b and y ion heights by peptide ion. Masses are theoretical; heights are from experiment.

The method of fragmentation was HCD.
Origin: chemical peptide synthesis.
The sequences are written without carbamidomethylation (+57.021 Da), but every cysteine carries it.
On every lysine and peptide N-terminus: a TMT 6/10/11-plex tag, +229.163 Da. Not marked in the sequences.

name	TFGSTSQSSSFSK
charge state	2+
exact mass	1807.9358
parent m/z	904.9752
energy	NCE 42
m/e,int,assignment
331.218,100,b1
376.276,60,y1
463.308,58,y2
478.286,39,b2
535.308,43,b3
610.376,21,y3
622.340,42,b4
697.408,25,y4
723.387,28,b5
784.440,20,y5
810.419,22,b6
871.472,25,y6
938.478,21,b7
999.531,6,y7
1025.510,14,b8
1086.563,13,y8
1112.542,10,b9
1199.574,7,b10
1331.664,5,y11
$$$$

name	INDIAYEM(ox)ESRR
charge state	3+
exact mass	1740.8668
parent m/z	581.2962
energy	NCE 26
m/e,int,assignment
166.114,5,y2^2
175.119,44,y1
209.630,42,y3^2
274.151,8,y4^2
331.220,1,y2
343.254,9,b1
347.669,23,y5^2
412.190,3,y6^2
418.252,4,y3
457.297,7,b2
493.722,5,y7^2
529.240,3,y8^2
547.295,4,y4
572.324,100,b3
585.782,39,y9^2
$$$$

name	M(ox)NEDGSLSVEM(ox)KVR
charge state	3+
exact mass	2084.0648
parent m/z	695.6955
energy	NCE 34
m/e,int,assignment
175.119,100,y1
274.187,16,y2
316.226,24,y3^2
377.206,18,b1
389.744,34,y4^2
454.265,4,y5^2
491.249,8,b2
503.799,6,y6^2
547.315,12,y7^2
603.858,10,y8^2
647.374,74,y9^2
675.884,74,y10^2
733.398,12,y11^2
735.318,24,b4
792.340,8,b5
797.919,4,y12^2
854.940,16,y13^2
879.372,18,b6
907.523,4,y5
955.984,4,b13^2
992.456,6,b7
1079.488,4,b8
1093.624,4,y7
1307.599,2,b10
$$$$

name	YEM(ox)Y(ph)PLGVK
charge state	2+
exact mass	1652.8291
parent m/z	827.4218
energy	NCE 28
m/e,int,assignment
376.276,100,y1
393.234,52,b1
475.344,16,y2
522.276,60,b2
532.366,29,y3
669.312,9,b3
742.502,47,y5
912.341,27,b4
985.532,12,y6
1122.478,13,b6
1132.568,19,y7
1179.500,11,b7
1261.610,8,y8
1278.568,32,b8
$$$$

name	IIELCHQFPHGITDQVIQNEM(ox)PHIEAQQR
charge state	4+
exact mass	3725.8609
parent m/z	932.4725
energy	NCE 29
m/e,int,assignment
175.119,17,y1
303.178,5,y2
343.254,17,b1
431.236,7,y3
441.233,17,y7^2
456.338,7,b2
489.759,35,y8^2
498.281,17,b6^2
502.273,25,y4
521.276,6,b11^3
562.310,65,b7^2
585.381,18,b3
592.654,2,b13^3
627.798,4,y10^2
630.996,12,b14^3
631.316,48,y5
635.844,41,b8^2
673.682,35,b15^3
684.820,4,y11^2
698.465,15,b4
706.705,19,b16^3
744.400,42,y6
752.900,16,b10^2
781.411,18,b11^2
787.086,6,b18^3
805.391,9,y13^2
819.736,7,y21^3
825.100,5,b19^3
837.953,12,b12^2
858.496,31,b5
868.114,5,b20^3
881.459,17,y7
888.477,12,b13^2
918.955,3,y15^2
945.990,27,b14^2
978.512,100,y8
995.555,25,b6
1010.020,42,b15^2
1026.992,5,y17^2
1059.554,41,b16^2
1099.551,4,b26^3
1112.045,7,y19^2
1116.096,26,b17^2
1123.613,27,b7
1125.547,14,y9
1180.125,9,b18^2
1229.101,16,y21^2
1237.147,8,b19^2
1254.590,6,y10
1270.682,30,b8
1301.668,5,b20^2
1302.635,8,y22^2
1368.632,8,y11
1496.691,7,y12
1708.844,3,y14
$$$$

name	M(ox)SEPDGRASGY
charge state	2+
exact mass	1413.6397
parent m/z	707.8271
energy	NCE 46
m/e,int,assignment
182.081,15,y1
239.103,12,y2
326.135,4,y3
377.206,3,b1
397.172,1,y4
464.238,1,b2
553.273,4,y5
593.280,8,b3
610.294,100,y6
725.321,5,y7
805.360,7,b5
822.374,32,y8
951.417,17,y9
1038.449,12,y10
$$$$

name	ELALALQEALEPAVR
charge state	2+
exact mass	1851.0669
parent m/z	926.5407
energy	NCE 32
m/e,int,assignment
175.119,27,y1
274.187,3,y2
359.213,51,b1
442.277,100,y4
472.297,42,b2
543.334,62,b3
571.320,12,y5
656.418,56,b4
684.404,8,y6
727.455,61,b5
755.441,32,y7
840.539,37,b6
884.484,17,y8
968.598,19,b7
1012.542,32,y9
1097.640,25,b8
1125.626,38,y10
1168.677,21,b9
1196.663,55,y11
1281.762,18,b10
1309.747,37,y12
1380.785,36,y13
1410.804,45,b11
1493.869,29,y14
1578.894,2,b13
1677.962,5,b14
$$$$

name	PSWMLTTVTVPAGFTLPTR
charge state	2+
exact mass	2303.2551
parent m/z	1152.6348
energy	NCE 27
m/e,int,assignment
175.119,10,y1
373.219,16,y3
414.255,18,b2
600.334,25,b3
731.375,36,b4
844.459,40,b5
945.507,27,b6
959.531,100,y9
1046.554,21,b7
1058.599,16,y10
1145.623,40,b8
1159.647,53,y11
1246.670,16,b9
1258.715,20,y12
1345.739,34,b10
1359.763,20,y13
1460.811,21,y14
1573.895,14,y15
1704.935,13,y16
$$$$

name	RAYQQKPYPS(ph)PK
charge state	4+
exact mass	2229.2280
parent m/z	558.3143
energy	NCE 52
m/e,int,assignment
193.639,21,b1^2
237.168,6,y2^2
310.690,6,b3^2
374.719,15,b4^2
376.276,92,y1
386.271,35,b1
411.920,12,b6^3
438.748,18,b5^2
444.271,5,b7^3
457.308,5,b2
473.328,100,y2
498.626,2,b8^3
617.377,11,b6^2
620.372,23,b3
747.435,4,b8^2
748.430,20,b4
876.489,26,b5
$$$$

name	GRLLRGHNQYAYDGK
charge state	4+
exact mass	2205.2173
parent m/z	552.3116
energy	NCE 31
m/e,int,assignment
217.152,2,y2^2
222.150,2,b2^2
274.666,2,y3^2
356.197,6,y4^2
376.276,9,y1
378.567,4,b8^3
421.253,36,b9^3
433.297,55,y2
475.607,55,b10^3
499.286,100,b11^3
510.325,3,b7^2
548.324,89,y3
553.641,36,b12^3
567.346,5,b8^2
591.983,48,b13^3
610.990,3,b14^3
631.376,13,b9^2
711.387,41,y4
712.907,10,b10^2
748.426,33,b11^2
782.425,17,y5
829.957,4,b12^2
887.471,2,b13^2
945.488,3,y6
$$$$

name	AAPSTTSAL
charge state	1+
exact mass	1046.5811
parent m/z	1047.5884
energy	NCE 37
m/e,int,assignment
203.139,2,y2
290.171,1,y3
301.207,100,b1
372.244,99,b2
469.297,5,b3
556.329,15,b4
657.377,12,b5
676.351,5,y7
747.388,1,y8
758.425,8,b6
845.457,8,b7
916.494,3,b8
$$$$

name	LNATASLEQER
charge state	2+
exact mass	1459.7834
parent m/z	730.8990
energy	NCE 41
m/e,int,assignment
175.119,100,y1
304.162,13,y2
343.254,48,b1
432.220,46,y3
457.297,53,b2
528.334,38,b3
561.263,12,y4
629.382,45,b4
674.347,10,y5
700.419,47,b5
761.379,16,y6
787.451,64,b6
832.416,18,y7
900.535,15,b7
933.464,19,y8
1004.501,17,y9
1029.578,17,b8
1118.544,36,y10
1157.636,3,b9
$$$$

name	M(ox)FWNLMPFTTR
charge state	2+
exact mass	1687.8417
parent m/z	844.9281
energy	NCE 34
m/e,int,assignment
175.119,95,y1
276.167,21,y2
377.206,56,b1
524.274,34,b2
621.336,100,y5
710.353,22,b3
752.376,51,y6
824.396,29,b4
865.460,34,y7
937.480,34,b5
979.503,53,y8
1068.521,36,b6
1165.574,51,b7
1312.642,74,b8
$$$$